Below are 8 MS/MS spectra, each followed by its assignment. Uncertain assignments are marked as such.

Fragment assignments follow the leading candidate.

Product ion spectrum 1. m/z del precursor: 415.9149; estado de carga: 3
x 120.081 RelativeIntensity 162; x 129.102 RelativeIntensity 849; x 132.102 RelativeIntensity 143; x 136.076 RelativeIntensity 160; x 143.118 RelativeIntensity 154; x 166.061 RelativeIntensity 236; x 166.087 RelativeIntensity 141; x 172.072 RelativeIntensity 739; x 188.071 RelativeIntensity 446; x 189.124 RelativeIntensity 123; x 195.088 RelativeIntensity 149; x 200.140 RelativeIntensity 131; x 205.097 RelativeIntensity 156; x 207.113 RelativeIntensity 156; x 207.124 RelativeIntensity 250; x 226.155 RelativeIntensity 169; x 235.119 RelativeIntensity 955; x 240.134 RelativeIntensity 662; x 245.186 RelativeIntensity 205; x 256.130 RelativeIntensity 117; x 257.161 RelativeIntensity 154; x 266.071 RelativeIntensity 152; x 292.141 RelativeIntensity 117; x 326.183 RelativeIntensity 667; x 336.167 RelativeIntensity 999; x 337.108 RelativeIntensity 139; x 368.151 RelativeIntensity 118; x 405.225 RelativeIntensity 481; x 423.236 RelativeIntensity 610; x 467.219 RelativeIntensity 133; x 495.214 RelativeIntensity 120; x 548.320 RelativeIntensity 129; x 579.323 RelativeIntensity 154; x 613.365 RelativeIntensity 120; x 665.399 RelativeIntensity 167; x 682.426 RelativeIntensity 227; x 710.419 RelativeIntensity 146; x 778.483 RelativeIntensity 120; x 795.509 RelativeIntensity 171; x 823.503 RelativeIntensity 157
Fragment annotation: 326.183 = y3 | 423.236 = y4 | 405.225 = y4-H2O | 682.426 = a6 | 795.509 = a7 | 226.155 = b2 | 823.503 = b7 | 579.323 = b5-H2O | 710.419 = b6 | 132.102 = y1 | 189.124 = y2
Top candidate: PKEKNLIPHGL - 99%
Protein match: Hydroxyacid-oxoacid transhydrogenase, mitochondrial (hphd-1, Q9U2M4)
Order not fixed by the main ion series: P1-K2, E3-L6

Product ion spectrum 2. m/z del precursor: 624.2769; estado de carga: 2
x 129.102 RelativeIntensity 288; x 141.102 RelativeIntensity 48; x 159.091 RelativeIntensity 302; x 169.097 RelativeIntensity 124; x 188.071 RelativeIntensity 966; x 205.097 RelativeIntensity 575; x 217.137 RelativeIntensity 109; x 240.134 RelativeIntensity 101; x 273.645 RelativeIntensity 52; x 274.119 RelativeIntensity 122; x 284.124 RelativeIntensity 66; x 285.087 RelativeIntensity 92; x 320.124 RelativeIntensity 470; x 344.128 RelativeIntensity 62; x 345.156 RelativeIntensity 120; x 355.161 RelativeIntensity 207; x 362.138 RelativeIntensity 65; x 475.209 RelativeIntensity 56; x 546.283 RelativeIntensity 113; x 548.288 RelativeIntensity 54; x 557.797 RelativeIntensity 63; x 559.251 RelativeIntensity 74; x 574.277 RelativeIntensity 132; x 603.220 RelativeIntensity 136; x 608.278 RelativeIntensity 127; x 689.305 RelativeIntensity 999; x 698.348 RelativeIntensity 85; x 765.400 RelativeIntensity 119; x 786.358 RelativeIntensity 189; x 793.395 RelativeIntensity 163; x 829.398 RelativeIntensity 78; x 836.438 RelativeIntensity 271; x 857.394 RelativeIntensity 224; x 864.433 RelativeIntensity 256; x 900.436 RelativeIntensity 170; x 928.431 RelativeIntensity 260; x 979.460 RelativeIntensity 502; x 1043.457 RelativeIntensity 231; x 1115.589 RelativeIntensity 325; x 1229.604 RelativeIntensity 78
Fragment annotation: 689.305 = b6 | 205.097 = y1 | 979.460 = b10-CH4SO | 320.124 = y2 | 159.091 = W immonium | 928.431 = b9 | 864.433 = b9-CH4SO | 1043.457 = b10 | 857.394 = b8 | 355.161 = internal DPAA | 786.358 = b7 | 900.436 = a9 | 793.395 = b8-CH4SO | 574.277 = b5 | 169.097 = internal PA | 345.156 = b6++ | 546.283 = a5 | 240.134 = internal PAA | 829.398 = a8 | 559.251 = y5 | 284.124 = internal DPA | 475.209 = b4 | 141.102 = internal PA-CO
Top candidate: RGM(ox)NVDPAADW - 99%
Protein match: 26S rRNA (cytosine-C(5))-methyltransferase nsun-1 (nsun-1, Q9TYV5)
Order not fixed by the main ion series: R1-N4

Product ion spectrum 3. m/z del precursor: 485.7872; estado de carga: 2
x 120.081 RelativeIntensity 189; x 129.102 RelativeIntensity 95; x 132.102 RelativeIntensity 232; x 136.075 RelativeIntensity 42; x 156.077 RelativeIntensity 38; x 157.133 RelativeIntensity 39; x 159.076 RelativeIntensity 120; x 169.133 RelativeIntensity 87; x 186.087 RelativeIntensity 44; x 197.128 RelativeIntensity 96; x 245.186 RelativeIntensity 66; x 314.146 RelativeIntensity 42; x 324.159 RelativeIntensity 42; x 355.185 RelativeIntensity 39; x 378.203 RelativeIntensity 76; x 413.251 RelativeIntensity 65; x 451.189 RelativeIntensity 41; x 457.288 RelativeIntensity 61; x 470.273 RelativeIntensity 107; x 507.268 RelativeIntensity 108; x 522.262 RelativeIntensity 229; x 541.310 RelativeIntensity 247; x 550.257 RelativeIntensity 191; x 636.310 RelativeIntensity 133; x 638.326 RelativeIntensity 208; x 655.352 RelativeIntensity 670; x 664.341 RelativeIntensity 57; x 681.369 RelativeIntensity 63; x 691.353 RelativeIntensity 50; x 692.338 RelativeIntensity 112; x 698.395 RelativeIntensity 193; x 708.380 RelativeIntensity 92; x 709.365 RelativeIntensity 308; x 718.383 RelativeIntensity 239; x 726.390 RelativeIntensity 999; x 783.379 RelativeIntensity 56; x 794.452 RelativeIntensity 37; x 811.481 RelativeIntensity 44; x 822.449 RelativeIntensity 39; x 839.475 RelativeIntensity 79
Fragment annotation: 726.390 = b8 | 655.352 = b7 | 709.365 = b8-NH3 | 541.310 = b6 | 132.102 = y1 | 638.326 = b7-NH3 | 698.395 = a8 | 470.273 = b5 | 708.380 = b8-H2O | 839.475 = b9 | 245.186 = y2 | 413.251 = b4 | 811.481 = a9 | 186.087 = internal AN | 314.146 = internal GANA | 822.449 = b9-NH3 | 355.185 = b8-NH3++
Top candidate: KGNLGANAIL - 99%
Protein match: Enolase (enol-1, Q27527)
Order not fixed by the main ion series: K1-L4

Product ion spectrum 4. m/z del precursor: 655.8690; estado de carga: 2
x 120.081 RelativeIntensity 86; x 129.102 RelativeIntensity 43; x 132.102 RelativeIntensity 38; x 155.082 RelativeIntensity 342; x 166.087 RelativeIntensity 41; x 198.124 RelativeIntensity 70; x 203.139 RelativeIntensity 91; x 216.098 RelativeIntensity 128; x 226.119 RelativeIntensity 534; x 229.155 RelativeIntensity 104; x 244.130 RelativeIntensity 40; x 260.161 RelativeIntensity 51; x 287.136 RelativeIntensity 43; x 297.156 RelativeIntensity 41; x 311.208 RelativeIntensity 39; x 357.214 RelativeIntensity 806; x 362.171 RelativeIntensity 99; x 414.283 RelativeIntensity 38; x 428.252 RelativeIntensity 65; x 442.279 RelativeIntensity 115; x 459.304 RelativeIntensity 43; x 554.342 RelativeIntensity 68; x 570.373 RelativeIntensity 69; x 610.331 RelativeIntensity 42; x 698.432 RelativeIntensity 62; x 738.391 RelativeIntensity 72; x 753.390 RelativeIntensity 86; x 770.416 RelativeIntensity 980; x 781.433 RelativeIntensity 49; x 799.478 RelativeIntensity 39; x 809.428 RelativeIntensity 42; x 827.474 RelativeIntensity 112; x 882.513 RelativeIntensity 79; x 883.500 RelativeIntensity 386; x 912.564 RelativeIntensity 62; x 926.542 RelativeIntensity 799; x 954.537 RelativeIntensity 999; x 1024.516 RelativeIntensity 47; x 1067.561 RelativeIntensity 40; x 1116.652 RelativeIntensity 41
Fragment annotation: 954.537 = b9 | 770.416 = b7 | 357.214 = y4 | 926.542 = a9 | 226.119 = internal APG | 883.500 = b8 | 155.082 = internal PG | 203.139 = y2 | 753.390 = b7-NH3 | 554.342 = b5 | 428.252 = y5 | 260.161 = y3 | 297.156 = internal APGA | 132.102 = y1
Top candidate: RQVAVTDIAPGAL - 90%
Order not fixed by the main ion series: R1-V5, T6-D7

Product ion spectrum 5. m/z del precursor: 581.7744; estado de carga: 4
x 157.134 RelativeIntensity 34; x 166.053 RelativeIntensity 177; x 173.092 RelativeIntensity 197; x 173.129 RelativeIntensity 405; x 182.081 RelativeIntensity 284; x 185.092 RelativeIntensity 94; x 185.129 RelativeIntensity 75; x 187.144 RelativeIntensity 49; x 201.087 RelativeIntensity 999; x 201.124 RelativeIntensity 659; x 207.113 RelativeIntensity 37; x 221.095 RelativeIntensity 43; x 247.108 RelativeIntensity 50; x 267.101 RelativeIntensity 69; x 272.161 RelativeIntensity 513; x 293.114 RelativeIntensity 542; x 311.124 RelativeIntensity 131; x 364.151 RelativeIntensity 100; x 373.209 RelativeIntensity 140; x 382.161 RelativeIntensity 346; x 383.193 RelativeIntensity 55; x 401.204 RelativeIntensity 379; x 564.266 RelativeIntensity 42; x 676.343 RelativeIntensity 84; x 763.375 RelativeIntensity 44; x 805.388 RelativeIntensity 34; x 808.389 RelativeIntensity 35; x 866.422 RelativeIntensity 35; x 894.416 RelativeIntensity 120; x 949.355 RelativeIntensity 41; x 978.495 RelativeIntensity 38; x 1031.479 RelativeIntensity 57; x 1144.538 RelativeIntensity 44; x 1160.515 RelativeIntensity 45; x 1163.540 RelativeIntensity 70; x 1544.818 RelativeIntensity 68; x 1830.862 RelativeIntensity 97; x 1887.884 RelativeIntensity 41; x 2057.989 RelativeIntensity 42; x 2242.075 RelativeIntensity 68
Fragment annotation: 166.053 = y1 | 894.416 = b8 | 1830.862 = b16 | 676.343 = b6 | 267.101 = y2 | 1031.479 = b9 | 1160.515 = b10 | 763.375 = b7 | 2057.989 = b19 | 207.113 = a2 | 866.422 = a8
Top candidate: YAGRIDSMHEVRGKDDVGATM(ox) - 90%
Protein match: Elongation factor G, mitochondrial (gfm-1, Q9XV52)
Order not fixed by the main ion series: Y1-D6, V11-D16, V17-A19

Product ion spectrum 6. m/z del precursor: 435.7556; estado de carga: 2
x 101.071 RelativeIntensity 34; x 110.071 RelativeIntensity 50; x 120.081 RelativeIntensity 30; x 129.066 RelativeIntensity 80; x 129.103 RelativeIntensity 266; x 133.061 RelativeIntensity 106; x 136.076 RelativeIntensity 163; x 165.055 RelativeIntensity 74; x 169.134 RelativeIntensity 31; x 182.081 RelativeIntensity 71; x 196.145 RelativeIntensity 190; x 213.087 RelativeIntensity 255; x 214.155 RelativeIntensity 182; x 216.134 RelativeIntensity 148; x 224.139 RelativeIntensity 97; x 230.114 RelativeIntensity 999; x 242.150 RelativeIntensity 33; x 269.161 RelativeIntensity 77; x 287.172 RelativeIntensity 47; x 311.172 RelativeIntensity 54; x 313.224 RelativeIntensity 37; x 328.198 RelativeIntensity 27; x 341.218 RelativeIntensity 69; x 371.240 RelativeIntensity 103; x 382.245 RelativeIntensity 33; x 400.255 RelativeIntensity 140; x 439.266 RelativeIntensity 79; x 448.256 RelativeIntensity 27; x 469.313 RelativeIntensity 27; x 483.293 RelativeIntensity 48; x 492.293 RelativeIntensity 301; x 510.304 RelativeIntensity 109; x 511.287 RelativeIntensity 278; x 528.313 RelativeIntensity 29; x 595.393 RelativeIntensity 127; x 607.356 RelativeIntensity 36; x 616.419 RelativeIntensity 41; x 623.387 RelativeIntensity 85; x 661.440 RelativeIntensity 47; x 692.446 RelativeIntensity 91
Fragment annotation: 230.114 = y2 | 511.287 = b5-NH3 | 213.087 = y2-NH3 | 214.155 = a2 | 216.134 = internal SK | 400.255 = internal ISKA | 510.304 = b5-H2O | 133.061 = y1 | 224.139 = b2-H2O | 623.387 = b6-H2O | 439.266 = b4-H2O | 269.161 = internal SKA-H2O | 311.172 = b3-H2O | 287.172 = internal SKA | 313.224 = internal KAI | 101.071 = a1 | 242.150 = b2 | 528.313 = b5
Top candidate: QISKAIPN - 99%
Protein match: D-aspartate oxidase 2 (ddo-2, Q19564)
Order not fixed by the main ion series: Q1-I2, S3-A5

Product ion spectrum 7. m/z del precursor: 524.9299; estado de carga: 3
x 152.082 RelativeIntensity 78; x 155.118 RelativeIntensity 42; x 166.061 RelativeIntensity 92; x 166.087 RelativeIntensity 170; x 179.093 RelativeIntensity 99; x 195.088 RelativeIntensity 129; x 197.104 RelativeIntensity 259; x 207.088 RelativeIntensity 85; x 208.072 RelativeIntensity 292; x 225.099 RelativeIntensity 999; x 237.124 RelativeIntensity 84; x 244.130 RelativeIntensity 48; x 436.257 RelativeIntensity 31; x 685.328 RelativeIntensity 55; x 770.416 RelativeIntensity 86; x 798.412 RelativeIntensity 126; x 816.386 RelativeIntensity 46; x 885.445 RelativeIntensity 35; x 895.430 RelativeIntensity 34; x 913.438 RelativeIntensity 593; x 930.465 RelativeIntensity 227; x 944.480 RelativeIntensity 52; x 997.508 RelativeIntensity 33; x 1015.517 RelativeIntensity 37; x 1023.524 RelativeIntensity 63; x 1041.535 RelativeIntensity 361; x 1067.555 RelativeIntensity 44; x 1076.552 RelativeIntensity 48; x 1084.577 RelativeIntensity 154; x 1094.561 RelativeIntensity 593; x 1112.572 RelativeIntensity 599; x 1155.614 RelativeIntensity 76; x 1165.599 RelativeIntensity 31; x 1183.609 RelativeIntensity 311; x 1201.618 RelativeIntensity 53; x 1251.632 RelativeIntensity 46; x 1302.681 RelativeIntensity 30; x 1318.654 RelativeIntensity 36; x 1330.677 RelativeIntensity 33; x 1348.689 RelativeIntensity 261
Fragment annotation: 225.099 = b2 | 1348.689 = y12 | 197.104 = a2 | 166.087 = y1 | 207.088 = b2-H2O | 237.124 = y2 | 685.328 = internal PSQRES | 1251.632 = y11 | 1318.654 = b12-H2O | 1330.677 = y12-H2O | 436.257 = y4
Top candidate: SHPSQRESLDKAAF - 90%
Protein match: Acetyl-CoA hydrolase (acer-1, Q18599)
Order not fixed by the main ion series: S1-H2, S4-D10, K11-A12

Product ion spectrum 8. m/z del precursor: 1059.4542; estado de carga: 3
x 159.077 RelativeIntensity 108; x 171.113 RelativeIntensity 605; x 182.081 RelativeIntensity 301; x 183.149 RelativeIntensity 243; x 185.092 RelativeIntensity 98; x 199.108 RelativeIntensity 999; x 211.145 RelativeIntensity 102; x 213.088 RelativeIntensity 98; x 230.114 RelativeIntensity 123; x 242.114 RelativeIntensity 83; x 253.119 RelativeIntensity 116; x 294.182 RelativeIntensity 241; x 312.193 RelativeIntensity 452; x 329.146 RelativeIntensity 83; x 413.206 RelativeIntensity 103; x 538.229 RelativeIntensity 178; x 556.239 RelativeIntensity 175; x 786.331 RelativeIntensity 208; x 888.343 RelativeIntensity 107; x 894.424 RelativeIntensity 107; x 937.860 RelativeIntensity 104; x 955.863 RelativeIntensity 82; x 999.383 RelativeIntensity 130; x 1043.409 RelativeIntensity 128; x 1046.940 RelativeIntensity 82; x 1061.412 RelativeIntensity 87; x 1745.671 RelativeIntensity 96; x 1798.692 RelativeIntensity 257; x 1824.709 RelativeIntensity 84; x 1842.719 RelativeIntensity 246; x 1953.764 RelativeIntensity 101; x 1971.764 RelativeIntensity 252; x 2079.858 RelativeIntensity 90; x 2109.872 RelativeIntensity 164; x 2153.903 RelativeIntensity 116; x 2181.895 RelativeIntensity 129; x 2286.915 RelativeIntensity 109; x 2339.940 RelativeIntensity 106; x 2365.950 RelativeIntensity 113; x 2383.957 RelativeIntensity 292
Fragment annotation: 199.108 = b2 | 171.113 = a2 | 312.193 = b3 | 182.081 = y1 | 183.149 = internal PI-CO | 294.182 = b3-H2O | 1043.409 = y10-H2O | 230.114 = internal GAT | 253.119 = y2 | 159.077 = internal AS | 894.424 = y9 | 413.206 = internal PISD | 211.145 = internal PI | 185.092 = internal PS | 213.088 = internal PD | 2079.858 = y21 | 1061.412 = y10 | 242.114 = internal PSG | 329.146 = internal PSGS
Top candidate: TPIPSGSGSTPDFTNGPASGATDEPISDATGAY with a calcium ion in place of two protons (+37.947 Da) (unlocalised) - 40%

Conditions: Organism: Caenorhabditis elegans. Protein cleavage by chymotrypsin.